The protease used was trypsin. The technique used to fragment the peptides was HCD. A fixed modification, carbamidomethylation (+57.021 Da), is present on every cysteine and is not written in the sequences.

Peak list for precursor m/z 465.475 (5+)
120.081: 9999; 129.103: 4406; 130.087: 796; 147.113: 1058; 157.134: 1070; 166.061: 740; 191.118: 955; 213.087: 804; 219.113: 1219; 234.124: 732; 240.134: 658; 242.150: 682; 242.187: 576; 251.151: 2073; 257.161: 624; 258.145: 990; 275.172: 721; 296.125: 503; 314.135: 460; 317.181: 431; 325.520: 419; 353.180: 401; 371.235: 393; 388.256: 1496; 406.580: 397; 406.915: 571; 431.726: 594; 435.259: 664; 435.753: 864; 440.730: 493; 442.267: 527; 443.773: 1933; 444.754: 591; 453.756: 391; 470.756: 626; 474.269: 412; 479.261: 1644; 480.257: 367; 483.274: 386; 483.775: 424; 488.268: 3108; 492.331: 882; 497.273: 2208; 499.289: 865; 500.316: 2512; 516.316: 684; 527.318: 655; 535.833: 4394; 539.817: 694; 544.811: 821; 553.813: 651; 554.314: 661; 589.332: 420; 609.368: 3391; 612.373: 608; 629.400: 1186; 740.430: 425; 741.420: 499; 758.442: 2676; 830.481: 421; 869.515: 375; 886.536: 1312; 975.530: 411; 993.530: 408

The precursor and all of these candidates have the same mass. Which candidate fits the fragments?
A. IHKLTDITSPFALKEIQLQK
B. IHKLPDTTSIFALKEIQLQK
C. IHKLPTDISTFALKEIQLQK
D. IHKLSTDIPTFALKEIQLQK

Option B: IHKLPDTTSIFALKEIQLQK. In terms of matched b and y ions, the counts are 15 for A, 18 for B, 15 for C and 15 for D.

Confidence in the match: near certain, 99%
Assignments: 120.081 = imm(F); 129.103 = y1-H2O; 130.087 = y1-NH3; 147.113 = y1; 191.118 = internal FA-CO; 213.087 = internal PD; 219.113 = internal FA; 242.150 = internal IQ; 242.187 = internal KL; 251.151 = b2; 257.161 = y2-H2O; 258.145 = y2-NH3; 275.172 = y2; 296.125 = internal PDT-H2O; 314.135 = internal PDT; 388.256 = y3; 406.580 = y10+++; 406.915 = y10+++ 13C; 435.259 = y7-NH3++; 442.267 = internal ALKE; 443.773 = y7++; 444.754 = b8-H2O++; 453.756 = b8++; 488.268 = b9-H2O++; 492.331 = b4; 497.273 = b9++; 499.289 = y4-NH3; 500.316 = y8++; 516.316 = y4; 527.318 = y9-NH3++; 535.833 = y9++; 544.811 = b10-H2O++; 553.813 = b10++; 554.314 = b10++ 13C; 609.368 = y10++; 612.373 = y5-NH3; 629.400 = y5; 740.430 = y6-H2O; 741.420 = y6-NH3; 758.442 = y6; 869.515 = y7-NH3; 886.536 = y7; 975.530 = b9-H2O; 993.530 = b9